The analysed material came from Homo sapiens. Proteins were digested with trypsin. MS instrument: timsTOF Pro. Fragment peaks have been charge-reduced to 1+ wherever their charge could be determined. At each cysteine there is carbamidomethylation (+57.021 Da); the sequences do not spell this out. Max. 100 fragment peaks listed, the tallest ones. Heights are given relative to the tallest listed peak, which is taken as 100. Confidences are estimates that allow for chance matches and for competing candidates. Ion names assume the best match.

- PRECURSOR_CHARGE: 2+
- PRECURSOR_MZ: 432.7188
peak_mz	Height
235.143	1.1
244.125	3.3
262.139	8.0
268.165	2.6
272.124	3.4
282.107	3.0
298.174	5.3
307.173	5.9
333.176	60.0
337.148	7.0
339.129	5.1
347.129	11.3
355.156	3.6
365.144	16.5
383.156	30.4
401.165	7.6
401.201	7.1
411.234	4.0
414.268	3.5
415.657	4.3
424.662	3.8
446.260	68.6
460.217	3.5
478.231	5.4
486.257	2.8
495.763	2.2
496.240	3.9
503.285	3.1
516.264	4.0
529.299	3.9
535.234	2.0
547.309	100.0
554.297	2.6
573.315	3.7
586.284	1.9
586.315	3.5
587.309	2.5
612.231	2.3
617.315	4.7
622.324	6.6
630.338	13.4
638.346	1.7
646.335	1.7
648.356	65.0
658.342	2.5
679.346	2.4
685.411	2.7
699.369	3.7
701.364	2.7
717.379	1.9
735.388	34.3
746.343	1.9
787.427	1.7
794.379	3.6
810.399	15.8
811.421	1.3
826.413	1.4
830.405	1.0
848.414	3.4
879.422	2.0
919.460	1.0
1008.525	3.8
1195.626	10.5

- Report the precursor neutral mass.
  First m/z − 1.00728, then × 2: 863.423 Da.

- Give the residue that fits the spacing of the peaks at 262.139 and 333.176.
  The residue mass of alanine (A) is 71.037, which matches the gap of 71.037.

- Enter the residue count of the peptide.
  Residues: 8.

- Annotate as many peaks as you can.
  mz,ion
262.139,y2 +DK
333.176,y3 +A
446.260,y4 +L
547.309,y5 +T
648.356,y6 +T
735.388,y7 +S
529.299,y5-H2O
717.379,y7-H2O
401.165,b4-H2O
401.201,int. TLAD

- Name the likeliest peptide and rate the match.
  ESTTLADK, 99%

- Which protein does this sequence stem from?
  Cysteine and glycine-rich protein 1 (CSRP1, P21291), residues 154 to 161.

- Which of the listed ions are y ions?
  y2, y3, y4, y5, y6 and y7.